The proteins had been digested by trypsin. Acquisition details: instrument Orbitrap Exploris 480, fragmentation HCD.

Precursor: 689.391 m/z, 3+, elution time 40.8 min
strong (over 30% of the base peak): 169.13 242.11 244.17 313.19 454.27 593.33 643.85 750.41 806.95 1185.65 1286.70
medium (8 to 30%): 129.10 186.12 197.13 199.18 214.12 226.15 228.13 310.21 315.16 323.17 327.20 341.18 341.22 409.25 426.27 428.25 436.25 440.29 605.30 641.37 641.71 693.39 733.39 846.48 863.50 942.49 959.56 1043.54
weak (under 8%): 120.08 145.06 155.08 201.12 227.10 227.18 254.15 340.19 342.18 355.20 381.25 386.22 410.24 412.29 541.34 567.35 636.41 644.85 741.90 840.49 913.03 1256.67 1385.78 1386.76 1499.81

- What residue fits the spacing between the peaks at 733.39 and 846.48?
  The separation is 113.09, consistent with leucine or isoleucine (L/I) at residue mass 113.08.

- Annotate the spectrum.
  244.17 -> y2 +PK; 605.30 -> y5 +TME; 733.39 -> y6 +K; 846.48 -> y7 +L; 959.56 -> y8 +L; 1185.65 -> y10 +PE; 593.33 -> y10++; 1286.70 -> y11 +T; 643.85 -> y11++; 1385.78 -> y12 +V; 693.39 -> y12++; 1499.81 -> y13 +N; 750.41 -> y13++; 806.95 -> y14++ +I; 863.50 -> y15++ +L; 913.03 -> y16++ +V; 641.37 -> y17+++ +P; 145.06 -> b2 +SG; 242.11 -> b3 +P; 341.18 -> b4 +V; 454.27 -> b5 +L; 567.35 -> b6 +I; 129.10 -> y1-H2O; 226.15 -> y2-H2O; 355.20 -> y3-H2O; 741.90 -> y13-NH3++; 323.17 -> b4-H2O; 436.25 -> b5-H2O; 214.12 -> a3; 313.19 -> a4; 426.27 -> a5; 155.08 -> internal-GP; 169.13 -> internal-PV-CO; 197.13 -> internal-PV; 199.18 -> internal-LI-CO; 201.12 -> internal-VT; 227.10 -> internal-PE; 227.18 -> internal-LI; 228.13 -> internal-IN; 254.15 -> internal-GPV; 310.21 -> internal-PVL; 315.16 -> internal-NVT; 327.20 -> internal-INV; 340.19 -> internal-PEL; 341.22 -> internal-LIN; 428.25 -> internal-INVT; 440.29 -> internal-VLIN; 636.41 -> internal-PVLINV; 641.71 -> y17+++ M+1

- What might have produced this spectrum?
  SGPVLINVTPELLKTMEPK [99%]